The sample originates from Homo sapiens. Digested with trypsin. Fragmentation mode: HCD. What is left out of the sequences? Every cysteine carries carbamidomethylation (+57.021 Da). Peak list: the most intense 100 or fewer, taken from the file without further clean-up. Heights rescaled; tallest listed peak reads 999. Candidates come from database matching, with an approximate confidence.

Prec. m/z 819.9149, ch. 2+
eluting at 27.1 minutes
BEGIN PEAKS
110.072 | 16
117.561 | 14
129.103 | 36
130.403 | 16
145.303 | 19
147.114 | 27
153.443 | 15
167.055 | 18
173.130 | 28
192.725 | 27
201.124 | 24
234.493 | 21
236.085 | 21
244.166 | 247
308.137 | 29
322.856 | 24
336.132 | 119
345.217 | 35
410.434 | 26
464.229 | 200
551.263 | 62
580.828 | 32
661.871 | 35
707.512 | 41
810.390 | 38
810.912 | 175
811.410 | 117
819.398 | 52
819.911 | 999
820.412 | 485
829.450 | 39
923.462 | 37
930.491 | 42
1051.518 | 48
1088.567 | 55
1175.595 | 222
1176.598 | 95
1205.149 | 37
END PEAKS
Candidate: (-17.03)-QSHKSSATIQNETPK, almost certain
Chemical formula: C68H111N21O26; Matched intensity: 87%; Bonds covered: 10 of 14; Species: Homo sapiens; Neutral mass: 1637.815 Da; Order not shown by the fragments: Q1-H3, S6-A7, N11-E12
Ions assigned: 110.072 (H immonium), 129.103 (y1-H2O), 147.114 (y1), 244.166 (y2), 308.137 (a3), 336.132 (b3), 345.217 (y3), 464.229 (b4), 551.263 (b5), 810.390 (b8), 810.912 (precursor-H2O^2+), 811.410 (precursor-H2O^2+ isotope), 819.911 (precursor^2+), 820.412 (precursor^2+ isotope), 829.450 (y7), 923.462 (b9), 930.491 (y8), 1051.518 (b10), 1088.567 (y10), 1175.595 (y11), 1176.598 (y11 isotope)